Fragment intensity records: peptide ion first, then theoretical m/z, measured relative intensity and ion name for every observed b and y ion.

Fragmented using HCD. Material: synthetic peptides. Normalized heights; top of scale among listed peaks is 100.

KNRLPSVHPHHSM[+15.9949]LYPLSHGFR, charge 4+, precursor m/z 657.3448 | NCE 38
175.12	62	y1
258.64	8	y4^2+
322.19	6	y2
379.21	19	y3
407.22	18	y7^2+
464.25	24	b12^3+
466.77	26	b8^2+
513.27	33	b13^3+
516.27	9	y4
550.96	7	b14^3+
583.83	9	b10^2+
603.30	41	y5
652.36	18	b11^2+
695.88	12	b12^2+
716.38	18	y6
769.39	18	b13^2+
795.48	13	b7
813.44	100	y7
932.54	22	b8

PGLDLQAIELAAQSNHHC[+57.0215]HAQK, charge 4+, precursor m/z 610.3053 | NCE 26
147.11	15	y1
155.08	4	b2
383.19	8	b4
496.28	8	b5
624.34	18	b6
659.30	48	y11^2+
694.82	70	y12^2+
695.37	53	b7
751.36	72	y13^2+
808.46	14	b8
815.88	100	y14^2+
872.42	29	y15^2+
907.94	16	y16^2+
937.50	28	b9

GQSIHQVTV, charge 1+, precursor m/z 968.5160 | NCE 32
186.09	8	b2
219.13	4	y2
273.12	22	b3
446.26	5	y4
523.26	75	b5
583.32	50	y5
651.32	100	b6
750.39	63	b7
783.44	4	y7
851.44	16	b8